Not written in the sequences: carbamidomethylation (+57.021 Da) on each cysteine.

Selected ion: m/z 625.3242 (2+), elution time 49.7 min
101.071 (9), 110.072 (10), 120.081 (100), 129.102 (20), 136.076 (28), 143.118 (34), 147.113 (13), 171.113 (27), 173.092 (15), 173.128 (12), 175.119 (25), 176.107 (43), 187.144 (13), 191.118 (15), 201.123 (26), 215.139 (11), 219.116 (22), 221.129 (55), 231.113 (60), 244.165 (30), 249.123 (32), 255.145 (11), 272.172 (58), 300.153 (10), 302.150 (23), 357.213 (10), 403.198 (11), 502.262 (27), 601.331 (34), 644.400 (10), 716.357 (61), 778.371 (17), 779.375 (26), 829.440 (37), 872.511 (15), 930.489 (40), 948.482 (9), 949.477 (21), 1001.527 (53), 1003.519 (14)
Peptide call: FTATLDVTEPR 0.99
Chemical formula: C55H88N14O19 | Precursor mass error: -0.9 ppm | Intensity explained: 65% | Bond coverage: 8 of 10 | Protein's organism: Myxococcus xanthus | Observed mass: 1248.634 Da | Residues whose order the peaks leave open: F1-T2, T8-E9
Annotation:
- 120.081: imm(F)
- 173.092: internal TA
- 173.128: internal VT-CO
- 175.119: y1+
- 187.144: internal TL-CO
- 201.123: internal VT
- 215.139: internal TL
- 221.129: a2+
- 231.113: b2-H2O+
- 249.123: b2+
- 255.145: y2-NH3+
- 272.172: y2+
- 302.150: b3-H2O+
- 403.198: b4-H2O+
- 502.262: y4+
- 601.331: y5+
- 716.357: y6+
- 829.440: y7+
- 930.489: y8+
- 1001.527: y9+

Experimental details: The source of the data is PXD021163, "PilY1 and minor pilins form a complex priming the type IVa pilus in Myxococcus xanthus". This sample is of Myxococcus xanthus DK 1622 origin. The sample: strain: DK1622 derivative. Enzymatic digestion was performed using trypsin. Mass spectrometer used: Q Exactive.